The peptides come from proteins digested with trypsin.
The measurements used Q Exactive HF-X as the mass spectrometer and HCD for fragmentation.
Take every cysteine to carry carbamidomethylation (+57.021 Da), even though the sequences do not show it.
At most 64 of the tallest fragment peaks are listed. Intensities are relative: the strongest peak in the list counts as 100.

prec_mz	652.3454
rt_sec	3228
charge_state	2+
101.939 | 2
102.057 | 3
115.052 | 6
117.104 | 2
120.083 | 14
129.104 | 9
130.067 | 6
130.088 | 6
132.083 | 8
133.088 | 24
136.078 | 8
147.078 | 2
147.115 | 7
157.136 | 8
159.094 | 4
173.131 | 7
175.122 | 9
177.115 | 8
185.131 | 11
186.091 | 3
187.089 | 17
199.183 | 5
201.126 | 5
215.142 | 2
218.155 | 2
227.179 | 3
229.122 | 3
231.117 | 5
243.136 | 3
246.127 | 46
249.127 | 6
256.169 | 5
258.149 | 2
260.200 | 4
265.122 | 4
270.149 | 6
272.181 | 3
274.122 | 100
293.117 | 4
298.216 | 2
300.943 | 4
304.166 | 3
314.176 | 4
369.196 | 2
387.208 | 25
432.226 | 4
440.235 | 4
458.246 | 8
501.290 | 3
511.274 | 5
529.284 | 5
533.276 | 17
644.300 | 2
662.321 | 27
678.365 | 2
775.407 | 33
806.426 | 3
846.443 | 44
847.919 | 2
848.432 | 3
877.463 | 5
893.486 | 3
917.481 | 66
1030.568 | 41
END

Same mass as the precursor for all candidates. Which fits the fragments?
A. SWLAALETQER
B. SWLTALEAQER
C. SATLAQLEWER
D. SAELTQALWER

Which one? A, SWLAALETQER. Matched b and y fragment ions: 13 for A, 7 for B, 2 for C and 2 for D.

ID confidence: confident
Ions assigned: 175.12 y1+, 304.17 y2+, 432.23 y3+, 533.28 y4+, 662.32 y5+, 775.41 y6+, 846.44 y7+, 917.48 y8+, 1030.57 y9+, 274.12 b2+, 387.21 b3+, 458.25 b4+, 529.28 b5+, 369.20 b3-H2O+, 440.24 b4-H2O+, 511.27 b5-H2O+, 246.13 a2+, 501.29 a5+, 215.14 LE-CO internal, 243.14 LE internal, 256.17 LAA internal, 102.06 E immonium, 159.09 W immonium
Likely also present: ALEIAQAADFVR (2+), giving 185.13 b2+, 314.18 b3+, 678.37 y6+, 806.43 y7+, 877.46 y8+